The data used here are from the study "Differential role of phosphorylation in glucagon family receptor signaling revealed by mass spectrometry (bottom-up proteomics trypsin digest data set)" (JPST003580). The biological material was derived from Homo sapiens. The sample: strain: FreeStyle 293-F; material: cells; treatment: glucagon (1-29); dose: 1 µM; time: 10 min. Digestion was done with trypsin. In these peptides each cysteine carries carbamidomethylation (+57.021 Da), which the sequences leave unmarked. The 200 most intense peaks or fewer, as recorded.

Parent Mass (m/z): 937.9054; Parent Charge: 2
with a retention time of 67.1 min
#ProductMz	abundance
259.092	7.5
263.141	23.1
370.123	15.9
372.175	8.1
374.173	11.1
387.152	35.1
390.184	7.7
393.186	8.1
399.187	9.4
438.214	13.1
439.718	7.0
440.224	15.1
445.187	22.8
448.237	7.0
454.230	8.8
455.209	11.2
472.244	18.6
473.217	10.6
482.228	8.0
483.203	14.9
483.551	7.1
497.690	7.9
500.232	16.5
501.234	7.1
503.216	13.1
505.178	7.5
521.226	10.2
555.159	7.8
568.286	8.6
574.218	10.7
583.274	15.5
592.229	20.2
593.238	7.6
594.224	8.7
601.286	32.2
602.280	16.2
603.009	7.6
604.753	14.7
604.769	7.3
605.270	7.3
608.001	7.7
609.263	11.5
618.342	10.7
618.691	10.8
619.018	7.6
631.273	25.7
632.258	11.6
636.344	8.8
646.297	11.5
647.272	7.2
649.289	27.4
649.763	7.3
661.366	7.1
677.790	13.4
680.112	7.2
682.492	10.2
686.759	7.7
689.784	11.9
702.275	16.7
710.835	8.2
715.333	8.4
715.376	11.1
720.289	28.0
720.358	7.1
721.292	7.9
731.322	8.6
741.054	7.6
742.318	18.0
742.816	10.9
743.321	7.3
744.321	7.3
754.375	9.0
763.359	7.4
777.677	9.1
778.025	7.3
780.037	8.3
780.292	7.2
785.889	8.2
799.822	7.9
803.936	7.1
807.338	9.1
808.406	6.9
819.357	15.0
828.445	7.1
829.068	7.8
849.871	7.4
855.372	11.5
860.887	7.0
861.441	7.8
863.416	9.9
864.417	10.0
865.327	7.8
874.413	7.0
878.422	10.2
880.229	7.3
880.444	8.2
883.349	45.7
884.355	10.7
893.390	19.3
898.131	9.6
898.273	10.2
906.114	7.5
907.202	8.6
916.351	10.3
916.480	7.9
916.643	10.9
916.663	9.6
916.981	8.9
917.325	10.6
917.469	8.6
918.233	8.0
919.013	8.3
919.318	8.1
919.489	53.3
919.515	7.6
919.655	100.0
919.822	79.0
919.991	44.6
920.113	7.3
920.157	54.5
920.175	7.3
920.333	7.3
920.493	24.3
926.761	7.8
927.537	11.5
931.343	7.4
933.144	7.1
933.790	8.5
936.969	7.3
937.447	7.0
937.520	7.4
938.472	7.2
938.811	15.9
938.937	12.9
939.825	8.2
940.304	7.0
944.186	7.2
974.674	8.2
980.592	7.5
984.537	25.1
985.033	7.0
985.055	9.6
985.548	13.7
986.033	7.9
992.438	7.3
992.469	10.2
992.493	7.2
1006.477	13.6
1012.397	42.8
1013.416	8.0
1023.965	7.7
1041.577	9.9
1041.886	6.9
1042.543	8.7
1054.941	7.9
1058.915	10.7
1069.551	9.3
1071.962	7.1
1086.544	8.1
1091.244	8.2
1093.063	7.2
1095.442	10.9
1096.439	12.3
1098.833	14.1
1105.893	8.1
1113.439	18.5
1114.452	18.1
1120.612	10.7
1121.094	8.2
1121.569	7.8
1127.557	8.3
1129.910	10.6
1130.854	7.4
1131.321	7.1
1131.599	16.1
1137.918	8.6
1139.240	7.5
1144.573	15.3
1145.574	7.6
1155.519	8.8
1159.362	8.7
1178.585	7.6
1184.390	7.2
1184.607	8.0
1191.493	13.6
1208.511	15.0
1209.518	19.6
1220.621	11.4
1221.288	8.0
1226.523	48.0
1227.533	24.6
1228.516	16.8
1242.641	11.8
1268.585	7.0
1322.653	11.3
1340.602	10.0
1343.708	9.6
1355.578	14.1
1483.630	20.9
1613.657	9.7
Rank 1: SDLEM[Oxidation]QYETLQEELM - 99%
Molecular formula: C78H123N17O32S2; Precursor mass error: +0.1 ppm; Bond coverage: 10 of 14; Protein: Keratin, type I cytoskeletal 9 (KRT9, P35527); Protein positions: 272-286; Order not shown by the fragments: S1-E4, L14-M15
Marked peaks:
263.141  y2
521.226  y4
649.289  y5
863.416  y7
992.469  y8
1155.519  y9
445.187  b4
592.229  b5
720.289  b6
883.349  b7
1012.397  b8
1113.439  b9
1226.523  b10
1483.630  b12
374.173  y3-H2O
503.216  y4-H2O
631.273  y5-H2O
632.258  y5-NH3
574.218  b5-H2O
702.275  b6-H2O
865.327  b7-H2O
1095.442  b9-H2O
1208.511  b10-H2O
1209.518  b10-NH3
372.175  internal EEL
387.152  internal QEE
500.232  internal LQEE
501.234  internal LQEE isotope
593.238  b5 isotope
721.292  b6 isotope
864.417  y7 isotope
884.355  b7 isotope
1096.439  b9-H2O isotope
1114.452  b9 isotope
1227.533  b10 isotope